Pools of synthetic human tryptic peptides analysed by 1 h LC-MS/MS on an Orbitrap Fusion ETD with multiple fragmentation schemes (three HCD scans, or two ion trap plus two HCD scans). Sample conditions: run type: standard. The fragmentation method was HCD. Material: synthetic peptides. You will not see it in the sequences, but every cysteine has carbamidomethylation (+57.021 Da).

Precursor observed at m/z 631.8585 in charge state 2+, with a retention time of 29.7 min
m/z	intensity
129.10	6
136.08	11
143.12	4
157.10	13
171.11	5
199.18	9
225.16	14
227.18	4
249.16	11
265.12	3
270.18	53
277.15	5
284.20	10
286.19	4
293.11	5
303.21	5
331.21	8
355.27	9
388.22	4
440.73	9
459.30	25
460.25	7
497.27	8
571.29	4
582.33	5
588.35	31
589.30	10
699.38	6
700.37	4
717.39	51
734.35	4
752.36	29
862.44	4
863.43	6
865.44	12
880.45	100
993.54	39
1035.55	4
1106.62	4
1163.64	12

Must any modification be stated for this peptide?
No, nothing to report.

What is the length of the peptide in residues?
The peptide has 11 residues.

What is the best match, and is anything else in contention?
VGLLYEEGVRK - 0.99

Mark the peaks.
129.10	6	a2
136.08	11	Imm-Y
143.12	4	int(GL-CO)
157.10	13	b2
171.11	5	int(GL)
199.18	9	int(LL-CO)
225.16	14	?
227.18	4	int(LL)
249.16	11	int(LY-CO)
265.12	3	int(YE-CO)
270.18	53	b3
277.15	5	int(LY)
284.20	10	int(GLL)
286.19	4	y2-NH3
293.11	5	int(YE)
303.21	5	y2
331.21	8	?
355.27	9	?
388.22	4	?
440.73	9	y7^2
459.30	25	y4
460.25	7	?
497.27	8	y8^2
571.29	4	?
582.33	5	y10^2
588.35	31	y5
589.30	10	?
699.38	6	y6-H2O
700.37	4	y6-NH3
717.39	51	y6
734.35	4	?
752.36	29	?
862.44	4	y7-H2O
863.43	6	y7-NH3
865.44	12	?
880.45	100	y7
993.54	39	y8
1035.55	4	?
1106.62	4	y9
1163.64	12	y10

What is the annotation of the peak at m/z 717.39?
m/z 717.39 is identified as y6, representing the last 6 residues (EEGVRK), charge 1+.